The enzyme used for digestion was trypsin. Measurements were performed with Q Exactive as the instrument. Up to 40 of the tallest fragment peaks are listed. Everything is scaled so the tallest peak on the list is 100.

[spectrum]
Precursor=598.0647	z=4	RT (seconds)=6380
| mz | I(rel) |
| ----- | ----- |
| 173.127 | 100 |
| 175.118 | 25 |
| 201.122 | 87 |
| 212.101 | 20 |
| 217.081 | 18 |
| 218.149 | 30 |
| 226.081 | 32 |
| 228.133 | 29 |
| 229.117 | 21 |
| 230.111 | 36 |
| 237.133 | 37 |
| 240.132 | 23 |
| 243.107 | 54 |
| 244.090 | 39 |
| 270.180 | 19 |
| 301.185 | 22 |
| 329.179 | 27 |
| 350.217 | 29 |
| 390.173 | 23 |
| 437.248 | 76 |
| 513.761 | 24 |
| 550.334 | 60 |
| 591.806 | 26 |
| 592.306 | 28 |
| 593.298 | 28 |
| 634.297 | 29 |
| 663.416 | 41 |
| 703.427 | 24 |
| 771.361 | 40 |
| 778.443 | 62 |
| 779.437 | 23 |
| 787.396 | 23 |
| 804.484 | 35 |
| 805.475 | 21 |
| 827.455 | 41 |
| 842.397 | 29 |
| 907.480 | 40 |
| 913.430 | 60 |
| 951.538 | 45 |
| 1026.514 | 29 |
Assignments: 218.149 (y(2)) | 634.297 (y(6)) | 771.361 (y(7)) | 842.397 (y(8)) | 913.430 (y(9)) | 1026.514 (y(10)) | 513.761 (y(10)^2) | 591.806 (y(12)^2) | 201.122 (b(2)) | 437.248 (b(4)) | 550.334 (b(5)) | 663.416 (b(6)) | 778.443 (b(7)) | 907.480 (b(8)) | 329.179 (y(3)-18) | 173.127 (a(2)) | 212.101 (internal QT-18) | 217.081 (internal ES) | 228.133 (internal AGV) | 229.117 (internal LD) | 230.111 (internal QT) | 237.133 (internal VH) | 270.180 (internal GVI) | 350.217 (internal IVH) | 592.306 (y(12)^2 13C)
Proposed peptide: SIVHILDEQTAGVIAAHAESEKA - 0.99
Modified residues: none; Elemental formula: C103H169N29O36; Precursor error: +0.5 ppm; Bonds covered: 13 of 22; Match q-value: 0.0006